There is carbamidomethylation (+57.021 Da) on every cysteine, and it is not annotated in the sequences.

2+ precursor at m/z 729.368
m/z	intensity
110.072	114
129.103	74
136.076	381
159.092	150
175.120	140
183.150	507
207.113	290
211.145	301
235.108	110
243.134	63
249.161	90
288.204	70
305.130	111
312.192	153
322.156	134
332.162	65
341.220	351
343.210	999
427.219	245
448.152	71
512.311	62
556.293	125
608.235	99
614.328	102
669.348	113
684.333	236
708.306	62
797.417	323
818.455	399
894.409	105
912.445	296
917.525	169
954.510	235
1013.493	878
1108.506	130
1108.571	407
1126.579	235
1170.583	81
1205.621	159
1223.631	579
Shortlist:
  AYPLTDLEPDPAR, 99%
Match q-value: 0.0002
Protein match: Glycerate 2-kinase (garK, A0ABY3YVX4)
Residues: 340-352
Order not shown by the fragments: A1-Y2, E8-D10, P11-A12
Explained peaks:
110.072	114	?
129.103	74	?
136.076	381	imm Y
159.092	150	?
175.120	140	y1
183.150	507	internal PL-CO
207.113	290	a2
211.145	301	internal PL
235.108	110	b2
243.134	63	internal LE
249.161	90	?
288.204	70	?
305.130	111	?
312.192	153	internal PLT
322.156	134	?
332.162	65	b3
341.220	351	?
343.210	999	y3
427.219	245	internal PLTD
448.152	71	?
512.311	62	?
556.293	125	?
608.235	99	?
614.328	102	?
669.348	113	internal PLTDLE
684.333	236	y6
708.306	62	?
797.417	323	y7
818.455	399	?
894.409	105	?
912.445	296	y8
917.525	169	?
954.510	235	?
1013.493	878	y9
1108.506	130	?
1108.571	407	y10-H2O
1126.579	235	y10
1170.583	81	?
1205.621	159	y11-H2O
1223.631	579	y11

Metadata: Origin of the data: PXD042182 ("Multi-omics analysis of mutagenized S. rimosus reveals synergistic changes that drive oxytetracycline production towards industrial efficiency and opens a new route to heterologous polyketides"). The material is from Streptomyces rimosus subsp. rimosus. Conditions of this sample: material: cells. The proteins underwent trypsin digestion. Note that the instrument was Q Exactive HF. Fragments with a clear isotope pattern were recalculated as singly charged ions.